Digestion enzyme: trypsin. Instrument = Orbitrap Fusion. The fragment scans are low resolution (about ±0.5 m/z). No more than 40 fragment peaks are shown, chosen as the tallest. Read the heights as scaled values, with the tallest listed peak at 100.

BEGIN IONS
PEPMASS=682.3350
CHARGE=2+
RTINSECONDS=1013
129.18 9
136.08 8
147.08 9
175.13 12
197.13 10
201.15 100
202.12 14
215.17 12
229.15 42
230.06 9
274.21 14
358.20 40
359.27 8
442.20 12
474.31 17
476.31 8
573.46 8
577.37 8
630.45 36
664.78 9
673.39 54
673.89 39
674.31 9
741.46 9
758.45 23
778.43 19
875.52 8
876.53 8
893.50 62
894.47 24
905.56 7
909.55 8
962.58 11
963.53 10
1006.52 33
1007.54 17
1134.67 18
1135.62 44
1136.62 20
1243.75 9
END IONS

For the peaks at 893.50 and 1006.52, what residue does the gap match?
The distance between the peaks is 113.02, which fits the residue mass of leucine or isoleucine (L/I), 113.08.

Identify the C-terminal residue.
K, lysine.

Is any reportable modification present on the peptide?
No modifications to list.

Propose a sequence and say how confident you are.
DIEIDSNTSIEK
Confidence: 99%

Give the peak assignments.
147.08 -> y1, 476.31 -> y4, 577.37 -> y5, 778.43 -> y7, 893.50 -> y8, 1006.52 -> y9, 1135.62 -> y10, 229.15 -> b2, 358.20 -> b3, 129.18 -> y1-H2O, 875.52 -> y8-H2O, 876.53 -> y8-NH3, 201.15 -> a2, 673.39 -> precursor-H2O^2+, 359.27 -> b3 iso1, 894.47 -> y8 iso1, 1007.54 -> y9 iso1, 1136.62 -> y10 iso1

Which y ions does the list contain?
y1, y4, y5, y7, y8, y9 and y10.

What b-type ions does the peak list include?
b2 and b3.